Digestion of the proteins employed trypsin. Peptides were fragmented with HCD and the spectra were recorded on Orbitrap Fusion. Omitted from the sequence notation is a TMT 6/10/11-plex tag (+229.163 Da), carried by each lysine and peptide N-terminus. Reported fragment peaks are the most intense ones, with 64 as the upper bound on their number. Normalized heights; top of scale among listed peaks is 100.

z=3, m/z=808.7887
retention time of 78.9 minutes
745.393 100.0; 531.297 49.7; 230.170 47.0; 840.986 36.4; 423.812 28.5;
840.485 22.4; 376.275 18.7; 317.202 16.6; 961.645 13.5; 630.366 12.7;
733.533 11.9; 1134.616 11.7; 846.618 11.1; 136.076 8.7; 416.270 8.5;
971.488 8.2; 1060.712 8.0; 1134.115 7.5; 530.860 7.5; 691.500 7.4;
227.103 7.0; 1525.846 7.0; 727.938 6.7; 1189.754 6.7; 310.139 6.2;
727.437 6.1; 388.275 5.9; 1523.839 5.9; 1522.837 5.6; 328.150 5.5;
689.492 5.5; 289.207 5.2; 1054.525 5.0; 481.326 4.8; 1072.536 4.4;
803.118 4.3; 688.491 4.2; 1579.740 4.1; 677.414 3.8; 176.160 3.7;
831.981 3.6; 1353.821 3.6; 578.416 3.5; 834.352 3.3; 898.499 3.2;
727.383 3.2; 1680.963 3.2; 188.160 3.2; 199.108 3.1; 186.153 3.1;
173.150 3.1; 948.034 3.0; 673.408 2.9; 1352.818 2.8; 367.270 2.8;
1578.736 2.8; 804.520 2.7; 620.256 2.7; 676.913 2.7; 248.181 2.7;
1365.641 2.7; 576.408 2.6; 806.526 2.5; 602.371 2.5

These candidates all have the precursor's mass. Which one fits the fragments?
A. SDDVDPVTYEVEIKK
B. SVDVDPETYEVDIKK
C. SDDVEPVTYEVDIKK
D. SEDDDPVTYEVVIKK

B, peptide SVDVDPETYEVDIKK.

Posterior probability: 99%
Peaks accounted for: 136.076 (immonium Y); 199.108 (int(PE-CO)); 227.103 (int(PE)); 230.170 (cleaved tag); 289.207 (a1); 310.139 (int(PET-H2O)); 317.202 (b1); 328.150 (int(PET)); 367.270 (y2 2+); 376.275 (y1); 388.275 (a2); 416.270 (b2); 423.812 (y3 2+); 481.326 (y4 2+); 530.860 (y5 2+); 531.297 (b3); 602.371 (a4); 620.256 (int(PETYE)); 630.366 (b4); 676.913 (y7 2+); 677.414 (y7 2+ isotope); 727.383 (b5-H2O); 727.437 (y8 2+); 727.938 (y8 2+ isotope); 733.533 (y2); 745.393 (b5); 803.118 (precursor-NH3 3+); 840.485 (y10 2+); 840.986 (y10 2+ isotope); 846.618 (y3); 961.645 (y4); 971.488 (b7); 1054.525 (b8-H2O); 1060.712 (y5); 1072.536 (b8); 1189.754 (y6); 1352.818 (y7); 1353.821 (y7 isotope); 1578.736 (b12); 1579.740 (b12 isotope)